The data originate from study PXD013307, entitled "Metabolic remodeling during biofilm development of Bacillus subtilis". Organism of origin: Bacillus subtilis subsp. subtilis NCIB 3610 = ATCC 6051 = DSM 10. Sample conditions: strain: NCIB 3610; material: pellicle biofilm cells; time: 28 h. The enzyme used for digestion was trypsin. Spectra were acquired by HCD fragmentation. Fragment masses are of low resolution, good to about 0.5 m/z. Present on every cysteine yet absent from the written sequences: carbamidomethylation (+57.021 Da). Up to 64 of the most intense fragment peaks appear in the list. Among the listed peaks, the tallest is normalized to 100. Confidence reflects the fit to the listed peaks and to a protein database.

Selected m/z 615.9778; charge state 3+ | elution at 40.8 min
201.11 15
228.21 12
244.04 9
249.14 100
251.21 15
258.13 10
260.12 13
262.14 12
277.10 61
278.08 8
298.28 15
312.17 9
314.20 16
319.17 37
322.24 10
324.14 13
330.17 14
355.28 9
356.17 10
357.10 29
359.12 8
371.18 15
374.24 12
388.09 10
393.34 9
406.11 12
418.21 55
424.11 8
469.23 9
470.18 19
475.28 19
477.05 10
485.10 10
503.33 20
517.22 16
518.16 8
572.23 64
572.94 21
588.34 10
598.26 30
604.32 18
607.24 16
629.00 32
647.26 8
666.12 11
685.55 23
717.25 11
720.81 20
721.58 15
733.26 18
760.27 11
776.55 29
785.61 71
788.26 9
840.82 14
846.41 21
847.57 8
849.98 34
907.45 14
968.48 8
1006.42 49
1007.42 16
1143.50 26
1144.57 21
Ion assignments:
- 374.24: y3 +AKR
- 475.28: y4 +T
- 604.32: y5 +E
- 733.26: y6 +E
- 846.41: y7 +I
- 424.11: y7++
- 1006.42: y8 +C
- 1143.50: y9 +H
- 629.00: y10++ +I
- 685.55: y11++ +I
- 720.81: y12++ +A
- 785.61: y13++ +E
- 849.98: y14++ +E
- 277.10: b2 +FE
- 406.11: b3 +E
- 477.05: b4 +A
- 356.17: y3-H2O
- 388.09: b3-H2O
- 249.14: a2
- 572.23: y9++ or b5-H2O
- 847.57: y7 isotope
- 1007.42: y8 isotope
- 1144.57: y9 isotope
Leading candidate: FEEAIIHCIEETAKR
ID confidence: firm, 99%
Lower-ranked matches: none
Calculated monoisotopic mass: 1844.9091 Da
Precursor mass error: +1.3 ppm
Intensity explained: 52%
Cleavages seen: 12 of 14
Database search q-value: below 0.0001
Organism: Bacillus subtilis
Residues whose order the peaks leave open: A13-R15